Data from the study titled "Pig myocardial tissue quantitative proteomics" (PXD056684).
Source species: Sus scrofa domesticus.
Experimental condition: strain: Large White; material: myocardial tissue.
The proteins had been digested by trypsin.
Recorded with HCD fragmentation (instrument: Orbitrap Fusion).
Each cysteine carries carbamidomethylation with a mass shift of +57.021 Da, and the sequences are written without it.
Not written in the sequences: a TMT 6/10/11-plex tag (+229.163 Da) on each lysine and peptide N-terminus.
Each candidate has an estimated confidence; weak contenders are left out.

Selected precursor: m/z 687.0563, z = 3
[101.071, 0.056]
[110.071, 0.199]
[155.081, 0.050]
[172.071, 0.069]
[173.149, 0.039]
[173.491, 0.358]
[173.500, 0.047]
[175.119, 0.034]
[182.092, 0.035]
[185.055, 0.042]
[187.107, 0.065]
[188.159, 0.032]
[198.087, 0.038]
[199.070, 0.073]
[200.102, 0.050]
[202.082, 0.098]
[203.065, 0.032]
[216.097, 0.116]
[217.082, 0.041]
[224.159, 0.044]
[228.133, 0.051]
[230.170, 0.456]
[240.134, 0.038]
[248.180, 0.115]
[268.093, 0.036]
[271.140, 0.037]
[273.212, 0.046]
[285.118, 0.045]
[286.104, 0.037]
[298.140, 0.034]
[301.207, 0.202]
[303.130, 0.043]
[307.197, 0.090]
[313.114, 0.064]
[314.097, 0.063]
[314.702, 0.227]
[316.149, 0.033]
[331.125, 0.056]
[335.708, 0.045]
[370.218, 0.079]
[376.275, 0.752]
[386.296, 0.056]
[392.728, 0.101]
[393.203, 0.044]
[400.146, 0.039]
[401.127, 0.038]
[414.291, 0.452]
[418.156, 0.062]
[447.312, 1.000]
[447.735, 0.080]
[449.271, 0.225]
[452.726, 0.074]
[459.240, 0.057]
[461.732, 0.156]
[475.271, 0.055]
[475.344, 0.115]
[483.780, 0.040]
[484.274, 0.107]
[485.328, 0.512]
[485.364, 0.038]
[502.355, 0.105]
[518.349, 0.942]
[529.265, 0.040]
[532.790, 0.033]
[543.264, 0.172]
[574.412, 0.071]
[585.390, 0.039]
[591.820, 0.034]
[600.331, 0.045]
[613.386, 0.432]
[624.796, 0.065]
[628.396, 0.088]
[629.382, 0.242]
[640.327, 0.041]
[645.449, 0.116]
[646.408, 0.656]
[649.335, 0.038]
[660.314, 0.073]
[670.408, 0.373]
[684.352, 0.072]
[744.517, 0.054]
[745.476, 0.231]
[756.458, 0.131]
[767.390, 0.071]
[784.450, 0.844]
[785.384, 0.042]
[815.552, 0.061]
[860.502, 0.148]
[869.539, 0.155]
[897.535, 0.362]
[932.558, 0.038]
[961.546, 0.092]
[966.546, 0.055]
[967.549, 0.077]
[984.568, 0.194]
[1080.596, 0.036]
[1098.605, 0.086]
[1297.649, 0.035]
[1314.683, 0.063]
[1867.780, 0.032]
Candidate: AIAQGNLSNTDVQAAK
ID confidence: almost certain
Could also be: n/a
Monoisotopic mass: 2058.1475 Da | Explained intensity: 70% | Backbone bonds with an ion: 15 of 15 | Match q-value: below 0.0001 | Neutral mass: 2058.147 Da | Order not fixed by the main ion series: none
Annotated peaks: imm(Q) = 101.071; internal GN = 172.071; internal NT-18 = 198.087; internal TD-18 = 199.070; internal AQ = 200.102; internal SN = 202.082; internal NT = 216.097; internal TD = 217.082; y2^2+ = 224.159; internal NL = 228.133; whole tag = 230.170; internal QAA = 271.140; a1 = 273.212; internal SNT-18 = 285.118; internal TDV-18 = 298.140; b1 = 301.207; internal SNT = 303.130; internal NTD-18 = 313.114; internal TDV = 316.149; internal NTD = 331.125; y1 = 376.275; a2 = 386.296; b2 = 414.291; internal SNTD = 418.156; y2 = 447.312; b3 = 485.328; y3 = 518.349; a4 = 585.390; b4 = 613.386; y4-18 = 628.396; y4-17 = 629.382; y4 = 646.408; b5 = 670.408; y5 = 745.476; a6 = 756.458; b6 = 784.450; y6 = 860.502; a7 = 869.539; b7 = 897.535; y7 = 961.546; b8 = 984.568; b9-18 = 1080.596; b9 = 1098.605; b11-17 = 1297.649; b11 = 1314.683